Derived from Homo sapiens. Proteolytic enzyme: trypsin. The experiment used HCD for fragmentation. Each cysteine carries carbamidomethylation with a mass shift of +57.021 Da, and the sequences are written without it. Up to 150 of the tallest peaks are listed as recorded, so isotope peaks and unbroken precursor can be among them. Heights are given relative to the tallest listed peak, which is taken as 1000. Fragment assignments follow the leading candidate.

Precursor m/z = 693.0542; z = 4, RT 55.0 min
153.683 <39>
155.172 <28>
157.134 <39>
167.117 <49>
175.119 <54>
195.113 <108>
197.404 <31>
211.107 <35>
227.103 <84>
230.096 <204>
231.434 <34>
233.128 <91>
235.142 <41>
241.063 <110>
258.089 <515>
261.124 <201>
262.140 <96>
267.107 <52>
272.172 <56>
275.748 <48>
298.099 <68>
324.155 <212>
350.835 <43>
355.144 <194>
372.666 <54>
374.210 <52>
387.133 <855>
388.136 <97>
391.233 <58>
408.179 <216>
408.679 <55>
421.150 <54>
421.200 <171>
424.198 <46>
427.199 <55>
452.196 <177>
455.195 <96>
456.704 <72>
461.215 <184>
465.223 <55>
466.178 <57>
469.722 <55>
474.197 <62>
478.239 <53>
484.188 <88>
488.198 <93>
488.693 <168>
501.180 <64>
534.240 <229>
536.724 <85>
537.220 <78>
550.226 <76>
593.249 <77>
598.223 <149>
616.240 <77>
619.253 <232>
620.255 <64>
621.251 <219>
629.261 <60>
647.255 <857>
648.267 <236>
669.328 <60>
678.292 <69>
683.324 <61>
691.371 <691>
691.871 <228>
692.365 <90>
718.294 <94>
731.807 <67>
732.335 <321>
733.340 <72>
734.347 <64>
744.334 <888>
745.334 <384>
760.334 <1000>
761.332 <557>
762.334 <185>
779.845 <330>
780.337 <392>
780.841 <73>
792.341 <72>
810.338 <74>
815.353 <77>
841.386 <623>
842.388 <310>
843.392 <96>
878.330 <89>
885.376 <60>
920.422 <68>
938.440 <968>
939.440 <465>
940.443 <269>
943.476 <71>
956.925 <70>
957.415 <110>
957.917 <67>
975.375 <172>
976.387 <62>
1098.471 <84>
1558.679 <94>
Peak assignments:
- y2, 262.140
- y4, 550.226
- y6, 744.334
- y6^2, 372.666
- y7, 841.386
- y7^2, 421.200
- y8, 938.440
- y8^2, 469.722
- y9, 1098.471
- y13, 1558.679
- y13^2, 779.845
- y16^2, 956.925
- b2, 258.089
- b3, 387.133
- b4, 484.188
- b5, 647.255
- b6, 760.334
- y4-17^2, 267.107
- y5-18, 629.261
- y8-18, 920.422
- y8-17^2, 461.215
- b4-18, 466.178
- a2, 230.096
- a5, 619.253
- a6, 732.335
- internal-PP-28, 167.117
- internal-PP, 195.113
- internal-PE, 227.103
- internal-PY-28, 233.128
- internal-PY, 261.124
- internal-HC, 298.099
- internal-PEP, 324.155
- internal-PPC, 355.144
- internal-PYL, 374.210
- internal-PPPC, 452.196
- internal-PCQD, 501.180
- internal-PPCPPE, 678.292
- internal-PCPPEH, 718.294
- b3+i, 388.136
- a5+i, 620.255
- a6+i, 733.340
- a6+2i, 734.347
- y6+i, 745.334
- b6+i, 761.332
- b6+2i, 762.334
- y7+i, 842.388
- y7+2i, 843.392
- y8+i, 939.440
- y8+2i, 940.443
Peptide: CPEPYLPPPCPPEHCPPPPCQDK [very strong, 99%]
Modifications: only the fixed ones; Intensity explained: 69%; Protein's organism: Homo sapiens; Order not shown by the fragments: C1-P2, P8-C10, P11-H14, C20-Q21, D22-K23